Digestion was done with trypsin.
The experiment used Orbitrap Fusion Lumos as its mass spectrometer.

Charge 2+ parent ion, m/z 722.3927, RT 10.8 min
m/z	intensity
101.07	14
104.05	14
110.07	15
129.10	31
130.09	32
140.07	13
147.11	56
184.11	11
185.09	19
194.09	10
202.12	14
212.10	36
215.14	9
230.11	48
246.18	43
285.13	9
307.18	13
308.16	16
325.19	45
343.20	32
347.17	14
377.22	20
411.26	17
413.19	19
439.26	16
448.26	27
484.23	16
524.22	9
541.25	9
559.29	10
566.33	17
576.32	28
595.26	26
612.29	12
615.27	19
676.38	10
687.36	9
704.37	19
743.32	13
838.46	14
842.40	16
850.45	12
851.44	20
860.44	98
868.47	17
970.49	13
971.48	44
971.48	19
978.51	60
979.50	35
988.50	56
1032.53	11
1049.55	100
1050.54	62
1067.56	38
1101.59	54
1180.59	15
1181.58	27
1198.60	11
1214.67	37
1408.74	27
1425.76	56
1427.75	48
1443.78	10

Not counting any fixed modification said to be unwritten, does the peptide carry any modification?
No.

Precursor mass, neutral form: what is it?
1442.771 Da, found by subtracting 1.00728 from the m/z and multiplying the difference by 2.

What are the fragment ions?
a1 101.07; immonium M 104.05; immonium H 110.07; y1-H2O 129.10; y1-NH3 130.09; y1 147.11; a2 202.12; b2-H2O 212.10; int(TL) 215.14; b2 230.11; y2 246.18; int(HF) 285.13; b3-H2O 325.19; b3 343.20; int(FQA) 347.17; y3 377.22; int(QHF) 413.19; b4-NH3 439.26; y4 448.26; int(HFQA) 484.23; int(QHFQ) 541.25; y5-NH3 559.29; b5-H2O 566.33; y5 576.32; b6-NH3 704.37; b7-H2O 850.45; b7-NH3 851.44; y7 860.44; b7 868.47; y8-NH3 971.48; b8-H2O 978.51; b8-NH3 979.50; y8 988.50; b9-H2O 1049.55; b9-NH3 1050.54; b9 1067.56; y9 1101.59; b10-H2O 1180.59; b10-NH3 1181.58; b10 1198.60; y10 1214.67; p 1443.78

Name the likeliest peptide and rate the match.
QTLIQHFQAMVK
Assignment confidence: 0.99

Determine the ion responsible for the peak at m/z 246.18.
What appears at m/z 246.18 is y2, namely the last 2 residues (VK), charge 1+.

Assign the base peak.
That's b9-H2O at m/z 1049.55, in other words the first 9 residues (QTLIQHFQA), charge 1+ after loss of water.